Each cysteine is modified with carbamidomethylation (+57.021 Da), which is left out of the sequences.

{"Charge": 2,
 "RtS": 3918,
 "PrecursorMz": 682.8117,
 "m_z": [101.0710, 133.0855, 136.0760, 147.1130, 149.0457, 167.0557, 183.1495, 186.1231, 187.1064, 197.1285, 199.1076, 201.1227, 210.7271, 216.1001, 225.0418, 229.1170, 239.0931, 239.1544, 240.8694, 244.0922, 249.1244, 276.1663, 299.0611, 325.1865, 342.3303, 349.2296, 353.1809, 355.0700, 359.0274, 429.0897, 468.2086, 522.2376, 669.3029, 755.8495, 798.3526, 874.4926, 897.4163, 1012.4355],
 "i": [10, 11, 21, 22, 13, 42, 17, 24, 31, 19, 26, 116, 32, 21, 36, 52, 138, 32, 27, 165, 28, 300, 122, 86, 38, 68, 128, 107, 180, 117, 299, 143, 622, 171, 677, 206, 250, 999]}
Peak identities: 276.1663 -> y2 +TR, 522.2376 -> y4 +MD, 669.3029 -> y5 +F, 798.3526 -> y6 +E, 897.4163 -> y7 +V, 1012.4355 -> y8 +D, 353.1809 -> b4, 468.2086 -> b5 +D, 197.1285 -> a2, 325.1865 -> a4, 201.1227 -> int. VE-CO, 229.1170 -> int. VE, 244.0922 -> int. GAD, 101.0710 -> imm(Q)
Proposed peptide: [Gln->pyro-Glu]-QLGADVEFMDTR
Chance of being right: 99%
Elemental formula: C58H89N15O21S | Calculated monoisotopic mass: 1363.6078 Da | Intensity explained: 72% | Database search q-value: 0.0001 | From protein: ACT domain-containing protein (CHLRE_18g749447v5, A0A2K3CNJ5) | Position in protein: 231-242 | Taxon: Chlamydomonas reinhardtii | Measured neutral mass: 1363.609 Da | Order not shown by the fragments: Q1-A4, M9-D10, T11-R12

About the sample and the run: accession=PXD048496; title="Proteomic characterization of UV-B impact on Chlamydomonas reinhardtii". Organism of origin: Chlamydomonas reinhardtii. Experimental condition: material: cells, membrane-enriched pellet; treatment: control (UV-B blocked); time: 16 h; medium: High Salt Medium. Digested with trypsin. The mass spectrometer was Q Exactive HF.